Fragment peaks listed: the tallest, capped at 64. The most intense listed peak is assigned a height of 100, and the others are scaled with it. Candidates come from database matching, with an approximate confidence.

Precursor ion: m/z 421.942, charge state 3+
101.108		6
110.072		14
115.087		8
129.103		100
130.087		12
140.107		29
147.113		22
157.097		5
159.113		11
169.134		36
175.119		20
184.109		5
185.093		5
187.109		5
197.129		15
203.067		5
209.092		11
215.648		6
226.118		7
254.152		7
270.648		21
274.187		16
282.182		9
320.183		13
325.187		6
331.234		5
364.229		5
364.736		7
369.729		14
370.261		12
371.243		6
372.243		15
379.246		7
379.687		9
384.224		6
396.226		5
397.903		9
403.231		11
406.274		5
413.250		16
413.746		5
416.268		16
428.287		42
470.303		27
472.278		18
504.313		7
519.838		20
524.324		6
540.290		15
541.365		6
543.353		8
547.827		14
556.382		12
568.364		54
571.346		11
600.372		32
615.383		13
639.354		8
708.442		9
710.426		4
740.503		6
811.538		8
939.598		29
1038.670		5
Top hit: KPVGAAK[Propionyl]KPK[Propionyl]K - 90%
Mods: propionylation on K7 and propionylation on K10
Intensity explained: 46%
Bonds covered: 9 of 10
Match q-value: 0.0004
Protein match: Histone H1.2 (H1-2, P16403)
Protein positions: 130-140
Neutral mass: 1262.804 Da
Annotation:
101.108		6 <a1>
110.072		14 <?>
115.087		8 <?>
129.103		100 <y1-18>
130.087		12 <y1-17>
140.107		29 <?>
147.113		22 <y1>
157.097		5 <?>
159.113		11 <?>
169.134		36 <?>
175.119		20 <?>
184.109		5 <?>
185.093		5 <?>
187.109		5 <?>
197.129		15 <?>
203.067		5 <?>
209.092		11 <?>
215.648		6 <?>
226.118		7 <?>
254.152		7 <b6-17^2+>
270.648		21 <?>
274.187		16 <?>
282.182		9 <?>
320.183		13 <?>
325.187		6 <int PVGA>
331.234		5 <y2>
364.229		5 <?>
364.736		7 <?>
369.729		14 <?>
370.261		12 <?>
371.243		6 <?>
372.243		15 <?>
379.246		7 <y10^3+>
379.687		9 <?>
384.224		6 <int GAAK[Propionyl]>
396.226		5 <int PVGAA>
397.903		9 <?>
403.231		11 <?>
406.274		5 <y6^2+>
413.250		16 <?>
413.746		5 <?>
416.268		16 <precursor-17^3+>
428.287		42 <y3>
470.303		27 <y8^2+>
472.278		18 <?>
504.313		7 <?>
519.838		20 <y9^2+>
524.324		6 <b6>
540.290		15 <?>
541.365		6 <?>
543.353		8 <?>
547.827		14 <?>
556.382		12 <y4>
568.364		54 <y10^2+>
571.346		11 <?>
600.372		32 <?>
615.383		13 <?>
639.354		8 <?>
708.442		9 <b7>
710.426		4 <?>
740.503		6 <y5>
811.538		8 <y6>
939.598		29 <y8>
1038.670		5 <y9>

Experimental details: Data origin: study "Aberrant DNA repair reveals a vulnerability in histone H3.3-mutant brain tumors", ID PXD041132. Biological source: Homo sapiens. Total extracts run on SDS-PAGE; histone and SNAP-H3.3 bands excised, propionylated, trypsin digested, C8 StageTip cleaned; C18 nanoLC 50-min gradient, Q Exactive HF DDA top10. Sample details: strain: U2OS; material: cells (histone gel bands from total extract). Digestion was done with trypsin. Mass spectrometer Q Exactive HF, fragmentation HCD.